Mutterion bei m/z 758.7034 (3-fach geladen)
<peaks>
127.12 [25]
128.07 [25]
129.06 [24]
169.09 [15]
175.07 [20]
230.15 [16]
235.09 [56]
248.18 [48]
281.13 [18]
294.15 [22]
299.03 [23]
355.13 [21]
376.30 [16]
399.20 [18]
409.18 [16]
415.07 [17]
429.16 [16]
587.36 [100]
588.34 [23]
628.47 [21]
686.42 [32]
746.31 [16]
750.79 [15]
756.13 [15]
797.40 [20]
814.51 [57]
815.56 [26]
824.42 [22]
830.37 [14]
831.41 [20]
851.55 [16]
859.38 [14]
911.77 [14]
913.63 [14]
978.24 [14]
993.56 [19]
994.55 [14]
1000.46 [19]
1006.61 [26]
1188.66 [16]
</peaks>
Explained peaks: y1 +R (175.07); y4 +PWE (587.36); y4++ (294.15); y5 +V (686.42); y6 +Q (814.51); y7 +V (913.63); y8 +S (1000.46); y10 +ST (1188.66); y17++ (978.24); y18++ +G (1006.61); b6++ (281.13); y6-NH3 (797.40); b4-H2O (399.20); a2 (235.09); y4 M+1 (588.34); y6 M+1 (815.56)
Putative IDs:
* DFGPGSQHFLSTSVQVPWER, 90%
Formula: C103H148N28O31
Calculated mass: 2273.0865 Da
Precursor error: +0.8 ppm
Bonds covered: 10 of 19
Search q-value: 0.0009
Observed mass: 2273.088 Da
Order not fixed by the main ion series: D1-F2, P4-S6, Q7-L10, S11-T12, P17-E19

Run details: Taxonomy: Mus musculus. The sample: strain: C57BL/6J; material: sciatic nerve myelin fraction (pooled nerves); extract: myelin isolated by sucrose gradient ultracentrifugation. The digest was prepared with trypsin. Precursors were fragmented using HCD; instrument: Orbitrap Fusion Lumos. Fragment m/z values are accurate only to about 0.5.